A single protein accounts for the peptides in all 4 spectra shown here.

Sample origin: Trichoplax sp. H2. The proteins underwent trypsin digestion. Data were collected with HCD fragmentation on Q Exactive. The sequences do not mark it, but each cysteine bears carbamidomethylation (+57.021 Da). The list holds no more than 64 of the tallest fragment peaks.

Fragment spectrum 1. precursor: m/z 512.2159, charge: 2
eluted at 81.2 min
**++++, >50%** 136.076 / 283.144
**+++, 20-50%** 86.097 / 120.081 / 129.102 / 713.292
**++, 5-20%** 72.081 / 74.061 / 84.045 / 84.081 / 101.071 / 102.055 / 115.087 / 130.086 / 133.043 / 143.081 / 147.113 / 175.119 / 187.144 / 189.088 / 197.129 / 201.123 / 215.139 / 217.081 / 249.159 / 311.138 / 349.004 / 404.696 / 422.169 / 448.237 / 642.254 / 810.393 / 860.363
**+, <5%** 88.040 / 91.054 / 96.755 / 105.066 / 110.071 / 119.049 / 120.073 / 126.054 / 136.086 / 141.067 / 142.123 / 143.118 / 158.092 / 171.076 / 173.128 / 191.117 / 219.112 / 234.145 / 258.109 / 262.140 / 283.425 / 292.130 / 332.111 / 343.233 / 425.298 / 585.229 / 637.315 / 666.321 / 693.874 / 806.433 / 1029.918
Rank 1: YFAGYCDK (secure)
Ion assignments:
mz,ion
147.11,y1 +K
262.14,y2 +D
422.17,y3 +C
585.23,y4 +Y
642.25,y5 +G
713.29,y6 +A
860.36,y7 +F
311.14,b2 +YF
129.10,y1-H2O
130.09,y1-NH3
283.14,a2
191.12,int. FA-CO
219.11,int. FA
292.13,int. AGY
84.08,Imm-K-NH3
88.04,Imm-D
120.08,Imm-F
133.04,Imm-C(cam)
136.08,Imm-Y

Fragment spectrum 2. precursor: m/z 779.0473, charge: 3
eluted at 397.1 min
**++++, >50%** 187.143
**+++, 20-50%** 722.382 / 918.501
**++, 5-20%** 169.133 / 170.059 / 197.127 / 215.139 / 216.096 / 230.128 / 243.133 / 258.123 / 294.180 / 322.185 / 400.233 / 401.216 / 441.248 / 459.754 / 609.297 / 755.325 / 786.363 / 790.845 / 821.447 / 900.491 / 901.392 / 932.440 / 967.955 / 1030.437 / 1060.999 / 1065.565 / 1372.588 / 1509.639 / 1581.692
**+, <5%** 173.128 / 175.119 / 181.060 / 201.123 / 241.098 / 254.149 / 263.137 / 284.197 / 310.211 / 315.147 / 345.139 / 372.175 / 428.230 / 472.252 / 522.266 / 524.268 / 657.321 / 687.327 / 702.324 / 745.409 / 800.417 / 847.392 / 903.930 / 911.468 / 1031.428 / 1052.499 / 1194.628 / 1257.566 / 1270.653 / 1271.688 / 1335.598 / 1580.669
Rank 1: TIWAGILAHDNIEDETDFFK (secure)
Ion assignments:
mz,ion
294.18,y2 +FK
441.25,y3 +F
657.32,y5 +TD
786.36,y6 +E
901.39,y7 +D
1030.44,y8 +E
1257.57,y10 +NI
1372.59,y11 +D
1509.64,y12 +H
755.33,y12++
1580.67,y13 +A
790.85,y13++
847.39,y14++ +L
903.93,y15++ +I
932.44,y16++ +G
967.96,y17++ +A
1061.00,y18++ +W
215.14,b2 +TI
401.22,b3 +W
472.25,b4 +A
197.13,b2-H2O
187.14,a2
230.13,int. WA-CO
243.13,int. IE
258.12,int. WA
284.20,int. GIL
315.15,int. WAG
428.23,int. IWAG
Likely co-fragmented peptide: SQEVDKIVLEEFPVISAEFR, charge 3, m/z 779.08; its peaks: y1 175.12, b2 216.10, y2 322.19, b3 345.14, y4 522.27, y5 609.30, b6 687.33, y6 722.38, b7 800.42, y7 821.45, y8 918.50, y9 1065.57, b11 1270.65

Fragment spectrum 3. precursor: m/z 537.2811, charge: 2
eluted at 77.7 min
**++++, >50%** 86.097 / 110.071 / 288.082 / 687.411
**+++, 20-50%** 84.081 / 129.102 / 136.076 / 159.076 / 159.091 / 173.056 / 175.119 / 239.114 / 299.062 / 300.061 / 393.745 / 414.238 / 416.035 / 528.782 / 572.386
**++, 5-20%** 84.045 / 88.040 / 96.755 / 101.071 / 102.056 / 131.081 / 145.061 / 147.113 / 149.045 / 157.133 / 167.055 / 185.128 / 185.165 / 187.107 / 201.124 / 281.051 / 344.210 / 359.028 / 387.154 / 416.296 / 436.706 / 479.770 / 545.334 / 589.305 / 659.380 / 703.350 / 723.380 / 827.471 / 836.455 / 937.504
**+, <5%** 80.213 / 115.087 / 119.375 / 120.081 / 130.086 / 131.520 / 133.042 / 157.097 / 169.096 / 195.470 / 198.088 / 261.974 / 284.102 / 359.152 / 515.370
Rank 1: DGDVDGVLKR (secure)
Ion assignments:
mz,ion
175.12,y1 +R
416.30,y3 +LK
515.37,y4 +V
572.39,y5 +G
687.41,y6 +D
344.21,y6++
393.75,y7++ +V
479.77,y9++ +GD
173.06,b2 +DG
288.08,b3 +D
387.15,b4 +V
88.04,a1
145.06,a2
84.08,Imm-K-NH3
86.10,Imm-L/I

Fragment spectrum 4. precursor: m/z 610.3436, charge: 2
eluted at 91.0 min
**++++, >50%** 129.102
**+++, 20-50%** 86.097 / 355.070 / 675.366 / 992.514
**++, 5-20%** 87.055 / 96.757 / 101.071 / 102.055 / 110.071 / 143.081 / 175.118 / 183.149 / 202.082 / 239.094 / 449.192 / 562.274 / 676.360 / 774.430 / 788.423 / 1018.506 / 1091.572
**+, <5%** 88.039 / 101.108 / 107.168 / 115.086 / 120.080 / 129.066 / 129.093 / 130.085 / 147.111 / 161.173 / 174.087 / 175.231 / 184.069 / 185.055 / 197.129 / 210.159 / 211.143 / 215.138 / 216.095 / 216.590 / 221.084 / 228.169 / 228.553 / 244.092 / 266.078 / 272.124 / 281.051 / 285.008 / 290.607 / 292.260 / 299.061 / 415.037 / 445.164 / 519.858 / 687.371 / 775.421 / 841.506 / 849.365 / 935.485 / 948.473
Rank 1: KVGFTGSTPIGR (secure)
Ion assignments:
mz,ion
175.12,y1 +R
687.37,y7
788.42,y8 +T
935.49,y9 +F
992.51,y10 +G
1091.57,y11 +V
228.17,b2 +KV
210.16,b2-H2O
211.14,b2-NH3
101.11,a1
86.10,Imm-L/I
120.08,Imm-F

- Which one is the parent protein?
  10-formyltetrahydrofolate dehydrogenase (TRIADDRAFT_37496, B3RUH8, Trichoplax adhaerens).

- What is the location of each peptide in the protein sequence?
  TIWAGILAHDNIEDETDFFK (351-370), YFAGYCDK (550-557), KVGFTGSTPIGR (663-674), DGDVDGVLKR (835-844).

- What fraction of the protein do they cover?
  They account for 50 of the protein's 921 residues (5%).